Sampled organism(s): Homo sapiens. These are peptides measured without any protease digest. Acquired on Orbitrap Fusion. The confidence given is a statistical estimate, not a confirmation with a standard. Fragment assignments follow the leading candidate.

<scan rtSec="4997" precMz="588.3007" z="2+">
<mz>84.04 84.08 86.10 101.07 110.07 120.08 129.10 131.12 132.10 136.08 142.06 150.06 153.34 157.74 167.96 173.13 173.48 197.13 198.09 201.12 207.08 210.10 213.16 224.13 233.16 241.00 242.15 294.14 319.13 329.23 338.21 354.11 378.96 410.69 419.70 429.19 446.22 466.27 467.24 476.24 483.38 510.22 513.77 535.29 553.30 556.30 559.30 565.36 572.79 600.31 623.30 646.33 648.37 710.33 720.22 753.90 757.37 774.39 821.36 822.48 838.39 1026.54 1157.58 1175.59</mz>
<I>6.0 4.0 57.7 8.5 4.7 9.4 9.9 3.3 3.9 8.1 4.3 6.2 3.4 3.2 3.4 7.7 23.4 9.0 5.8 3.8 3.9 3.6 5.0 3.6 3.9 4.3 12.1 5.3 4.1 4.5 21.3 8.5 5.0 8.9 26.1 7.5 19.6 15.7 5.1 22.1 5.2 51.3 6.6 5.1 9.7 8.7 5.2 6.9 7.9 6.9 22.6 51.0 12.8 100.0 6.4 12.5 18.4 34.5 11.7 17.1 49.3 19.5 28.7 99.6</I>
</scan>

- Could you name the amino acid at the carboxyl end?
  Methionine, i.e. M.

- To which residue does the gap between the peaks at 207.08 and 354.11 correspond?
  Between the peaks lies a gap of 147.03, matching methionine (M) with oxidation, for which the residue mass is 147.04.

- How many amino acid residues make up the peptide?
  Number of residues: 10.

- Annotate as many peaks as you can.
  y1 150.06
y2 207.08
y3 354.11
y4 510.22
y5 623.30
y6 710.33
y7 838.39
y7 2+ 419.70
y8 2+ 476.24
b3 338.21
b4 466.27
b5 553.30
b7 822.48
b9 1026.54
b9 2+ 513.77
y4-CH4SO 446.22
y5-CH4SO 559.30
y6-CH4SO 646.33
y7-CH4SO 774.39
y7-NH3 821.36
y7-H2O 2+ 410.69
y8-H2O 2+ 467.24
b5-H2O 535.29
b6-H2O 648.37
a1 84.04
a2 197.13
parent-CH4SO 2+ 556.30
parent 1175.59
internal SI-CO 173.13
internal SI 201.12
internal IQ 242.15
L/I immonium 86.10
Q immonium 101.07

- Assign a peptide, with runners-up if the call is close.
  (pyro)-QIIQSIRM(ox)GM
Confidence: 99%

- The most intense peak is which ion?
  m/z 710.33 corresponds to y6, i.e. the last 6 residues (SIRMGM), charge 1+.